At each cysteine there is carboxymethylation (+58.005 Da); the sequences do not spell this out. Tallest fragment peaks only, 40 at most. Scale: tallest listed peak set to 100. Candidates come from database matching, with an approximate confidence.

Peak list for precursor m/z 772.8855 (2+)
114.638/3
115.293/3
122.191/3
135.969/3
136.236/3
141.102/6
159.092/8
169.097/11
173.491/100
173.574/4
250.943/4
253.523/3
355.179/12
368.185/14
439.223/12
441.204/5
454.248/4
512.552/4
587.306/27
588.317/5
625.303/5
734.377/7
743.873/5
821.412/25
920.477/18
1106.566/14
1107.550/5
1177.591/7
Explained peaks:
141.102: internal PA-CO
159.092: imm(W)
169.097: internal PA
355.179: internal PAW
368.185: b3+
439.223: b4+
441.204: internal PDVE
454.248: internal PAWV
587.306: y5+
625.303: b5+
734.377: y6+
821.412: y7+
920.477: y8+
1106.566: y9+
1177.591: y10+
Best hit: [+27.9949]-ELPAWVSFPDVEK [90%]
Mods: formylation on the N-terminus
Calculated monoisotopic mass: 1543.7559 Da
Precursor mass error: +0.4 ppm
Bonds covered: 6 of 12
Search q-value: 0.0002
Organism: Homo sapiens
Precursor neutral mass: 1543.756 Da
Order taken from the database: E1-P3, P9-K13

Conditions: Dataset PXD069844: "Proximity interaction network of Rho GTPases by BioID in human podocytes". Organism of origin: Homo sapiens. Experimental condition: material: immortalized podocytes, streptavidin pulldown; treatment: BioID bait Cdc42; genotype: wild type. Peptides were produced with trypsin as the protease. The measurements were made on Orbitrap Fusion.